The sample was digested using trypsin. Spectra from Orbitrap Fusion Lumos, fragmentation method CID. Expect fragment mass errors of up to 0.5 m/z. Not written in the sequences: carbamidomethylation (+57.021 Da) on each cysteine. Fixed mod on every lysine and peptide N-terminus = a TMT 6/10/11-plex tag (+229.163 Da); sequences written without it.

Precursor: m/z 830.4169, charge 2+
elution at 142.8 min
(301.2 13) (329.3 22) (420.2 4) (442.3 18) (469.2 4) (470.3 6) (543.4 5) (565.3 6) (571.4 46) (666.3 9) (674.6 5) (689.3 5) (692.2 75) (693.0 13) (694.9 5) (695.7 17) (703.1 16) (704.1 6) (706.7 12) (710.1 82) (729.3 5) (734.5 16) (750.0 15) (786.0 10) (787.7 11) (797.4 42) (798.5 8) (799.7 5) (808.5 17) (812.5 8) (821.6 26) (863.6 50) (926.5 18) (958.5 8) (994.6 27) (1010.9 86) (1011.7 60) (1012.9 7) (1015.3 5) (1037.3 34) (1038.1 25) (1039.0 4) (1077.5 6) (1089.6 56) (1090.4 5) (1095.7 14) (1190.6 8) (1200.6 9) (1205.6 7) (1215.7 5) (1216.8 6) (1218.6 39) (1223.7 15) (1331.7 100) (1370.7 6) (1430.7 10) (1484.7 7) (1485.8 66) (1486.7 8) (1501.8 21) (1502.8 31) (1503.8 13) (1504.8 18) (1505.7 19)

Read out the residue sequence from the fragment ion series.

Precursor m/z = 830.4169, charge = 2+, neutral mass = 1658.819 Da.

y ions, from the C-terminus, starting at water plus a proton (19.018):
y 565.3: +546.3 = residues not identified by this step
y 666.3: +101.0 = T
y 797.4: +131.1 = M
y 926.5: +129.1 = E
y 1089.6: +163.1 = Y
y 1218.6: +129.0 = E
y 1331.7: +113.1 = L/I
How far from the last y ion to MH+? 328.1 = V with the terminal +229.16

b ladder from the N-terminus, baseline proton = 1.007:
b1 329.3: +328.3 = V with the terminal +229.16
b2 442.3: +113.0 = L/I
b3 571.4: +129.1 = E
b4 734.5: +163.1 = Y
b5 863.6: +129.1 = E
b6 994.6: +131.0 = M
b7 1095.7: +101.1 = T
b8 1223.7: +128.0 = Q
b9 1370.7: +147.0 = F
b10 1485.8: +115.1 = D
The last b ion falls 156.0 short of MH+ minus water, which corresponds to R

The matched peptide is VLEYEMTQFDR, calculated mass 1658.818 Da. The masses do not tell L from I, so that choice is not read from the ladders.

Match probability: 0.99
Explained peaks: 301.2 -> a1+, 329.3 -> b1+, 420.2 -> y3-NH3+, 442.3 -> b2+, 543.4 -> a3+, 565.3 -> y4+, 571.4 -> b3+, 666.3 -> y5+, 734.5 -> b4+, 797.4 -> y6+, 798.5 -> y6+ M+1, 821.6 -> parent-H2O++, 863.6 -> b5+, 926.5 -> y7+, 994.6 -> b6+, 1077.5 -> b7-H2O+, 1089.6 -> y8+, 1090.4 -> y8+ M+1, 1095.7 -> b7+, 1200.6 -> y9-H2O+, 1205.6 -> b8-H2O+, 1218.6 -> y9+, 1223.7 -> b8+, 1331.7 -> y10+, 1370.7 -> b9+, 1485.8 -> b10+, 1486.7 -> b10+ M+1